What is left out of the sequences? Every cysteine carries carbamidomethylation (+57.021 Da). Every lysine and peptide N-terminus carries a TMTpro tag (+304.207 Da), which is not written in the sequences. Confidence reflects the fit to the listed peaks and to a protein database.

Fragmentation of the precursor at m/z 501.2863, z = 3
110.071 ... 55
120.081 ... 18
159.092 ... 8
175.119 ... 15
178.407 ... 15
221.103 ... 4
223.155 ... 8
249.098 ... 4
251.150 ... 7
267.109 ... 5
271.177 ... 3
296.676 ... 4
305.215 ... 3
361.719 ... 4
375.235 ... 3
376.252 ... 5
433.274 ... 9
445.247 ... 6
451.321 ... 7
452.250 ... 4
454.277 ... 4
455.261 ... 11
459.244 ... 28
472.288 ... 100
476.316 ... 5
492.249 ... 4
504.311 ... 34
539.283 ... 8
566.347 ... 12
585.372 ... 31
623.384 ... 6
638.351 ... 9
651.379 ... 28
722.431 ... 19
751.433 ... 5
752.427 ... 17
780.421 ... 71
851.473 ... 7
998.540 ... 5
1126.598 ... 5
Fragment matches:
| m/z | ion |
|---|---|
| 175.119 | y1 |
| 375.235 | y3 |
| 472.288 | y4 |
| 585.372 | y5 |
| 722.431 | y6 |
| 361.719 | y6²⁺ |
| 851.473 | y7 |
| 998.540 | y8 |
| 1126.598 | y10 |
| 376.252 | b1 |
| 433.274 | b2 |
| 504.311 | b3 |
| 651.379 | b4 |
| 780.421 | b5 |
| 459.244 | b6²⁺ |
| 271.177 | y2-NH3 |
| 454.277 | y4-H2O |
| 455.261 | y4-NH3 |
| 476.316 | a3 |
| 623.384 | a4 |
| 752.427 | a5 |
| 223.155 | int HL-CO |
| 249.098 | int EH-H2O |
| 251.150 | int HL |
| 267.109 | int EH |
| 110.071 | imm(H) |
| 120.081 | imm(F) |
| 305.215 | cleaved tag |
Rank 1: AGAFEHLPSLR (very strong)
Modifications: only the fixed ones
Calculated monoisotopic mass: 1500.8374 Da
Mass error: -0.2 ppm
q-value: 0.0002
Source protein: Trophoblast glycoprotein (TPBG, Q13641)
Species: Homo sapiens
Precursor neutral mass: 1500.837 Da
Order taken from the database: S9-L10

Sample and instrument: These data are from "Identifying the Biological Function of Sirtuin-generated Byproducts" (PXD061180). Taxon: Homo sapiens. Recorded for this sample: strain: HCT116; material: cell lysate; extract: soluble fraction after 48-58 °C heat gradient; multiplexed treatments: water control, O-acetyl-ADP-ribose, ADP-ribose, nicotinamide, NAD, AMP (1 mM each). Protein digestion was performed with trypsin. Instrument: Orbitrap Fusion Lumos, HCD.